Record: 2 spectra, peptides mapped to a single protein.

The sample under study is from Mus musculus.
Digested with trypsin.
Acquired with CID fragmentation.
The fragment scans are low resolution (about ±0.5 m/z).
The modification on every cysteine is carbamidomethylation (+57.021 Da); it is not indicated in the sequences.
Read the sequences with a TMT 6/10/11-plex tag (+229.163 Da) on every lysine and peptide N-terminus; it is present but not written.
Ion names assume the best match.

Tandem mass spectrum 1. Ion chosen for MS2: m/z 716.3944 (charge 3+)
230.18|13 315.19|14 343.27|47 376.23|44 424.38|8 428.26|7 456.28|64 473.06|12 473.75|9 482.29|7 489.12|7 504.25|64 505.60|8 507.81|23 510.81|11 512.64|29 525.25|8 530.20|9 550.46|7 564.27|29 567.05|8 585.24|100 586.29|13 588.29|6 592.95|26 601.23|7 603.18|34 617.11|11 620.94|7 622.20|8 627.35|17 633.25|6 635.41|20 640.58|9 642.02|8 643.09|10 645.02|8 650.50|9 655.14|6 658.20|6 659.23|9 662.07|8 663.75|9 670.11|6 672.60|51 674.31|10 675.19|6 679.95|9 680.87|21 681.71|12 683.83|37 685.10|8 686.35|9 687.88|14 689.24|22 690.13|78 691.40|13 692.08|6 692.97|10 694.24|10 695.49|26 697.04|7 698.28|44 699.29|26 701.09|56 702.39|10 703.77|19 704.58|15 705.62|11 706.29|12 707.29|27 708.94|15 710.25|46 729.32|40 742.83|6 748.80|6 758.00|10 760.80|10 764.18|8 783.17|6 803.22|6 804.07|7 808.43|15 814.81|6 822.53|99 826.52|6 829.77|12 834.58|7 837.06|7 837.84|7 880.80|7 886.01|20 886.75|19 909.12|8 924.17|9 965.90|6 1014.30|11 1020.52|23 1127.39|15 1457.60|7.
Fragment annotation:
376.23 y1
504.25 y2
690.13 y3
482.29 y5++
1020.52 y6
510.81 y6++
695.49 y9++
530.20 b3
1014.30 b7
507.81 b7++
1127.39 b8
564.27 b8++
592.95 b9++
672.60 b10++
1457.60 b11
729.32 b11++
822.53 b12++
886.75 b13++
663.75 b10-H2O++
710.25 precursor-H2O+++
Interpretation: SNVLDQQLGCLWQK
Confidence: 99%

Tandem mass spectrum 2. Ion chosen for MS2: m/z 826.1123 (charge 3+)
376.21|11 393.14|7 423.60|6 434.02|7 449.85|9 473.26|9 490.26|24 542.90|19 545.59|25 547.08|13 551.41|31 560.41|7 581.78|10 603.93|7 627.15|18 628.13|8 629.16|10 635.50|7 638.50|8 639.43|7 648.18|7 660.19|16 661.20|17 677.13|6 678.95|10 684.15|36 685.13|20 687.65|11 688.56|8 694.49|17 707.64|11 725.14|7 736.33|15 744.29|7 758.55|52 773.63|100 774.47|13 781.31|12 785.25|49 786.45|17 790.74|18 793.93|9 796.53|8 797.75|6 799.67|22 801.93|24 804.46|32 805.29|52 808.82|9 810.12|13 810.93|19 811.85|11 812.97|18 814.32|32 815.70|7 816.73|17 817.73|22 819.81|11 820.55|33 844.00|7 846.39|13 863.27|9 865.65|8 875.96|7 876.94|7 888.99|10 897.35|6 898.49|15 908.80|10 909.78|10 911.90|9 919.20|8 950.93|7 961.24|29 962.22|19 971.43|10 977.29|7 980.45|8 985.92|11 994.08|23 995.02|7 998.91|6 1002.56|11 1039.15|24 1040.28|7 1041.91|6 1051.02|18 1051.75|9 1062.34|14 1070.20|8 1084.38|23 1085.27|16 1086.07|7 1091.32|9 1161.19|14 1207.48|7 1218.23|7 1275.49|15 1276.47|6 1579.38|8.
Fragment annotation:
376.21 y1
490.26 y2
627.15 y3
684.15 y4
785.25 y5
393.14 y5++
898.49 y6
449.85 y6++
1084.38 y8
542.90 y8++
707.64 y12++
758.55 y13++
815.70 y14++
908.80 y15++
1039.15 y17++
547.08 b3
660.19 b4
961.24 b6
1062.34 b7
603.93 b9++
725.14 b12++
994.08 b17++
1051.02 b18++
1275.49 b10-H2O
1041.91 b18-H2O++
846.39 b5 or b14++
628.13 y3 M+1
685.13 y4 M+1
786.45 y5 M+1
962.22 b6 M+1
1085.27 y8 M+1
1276.47 b10-H2O M+1
Interpretation: AVFLWDTGSSVGEITGHNK
Confidence: 99%

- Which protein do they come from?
  WD repeat-containing protein 1 (Wdr1, O88342).

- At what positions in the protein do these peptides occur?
  AVFLWDTGSSVGEITGHNK (129-147), SNVLDQQLGCLWQK (276-289).

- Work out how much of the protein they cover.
  33 of the 606 residues, or 5%.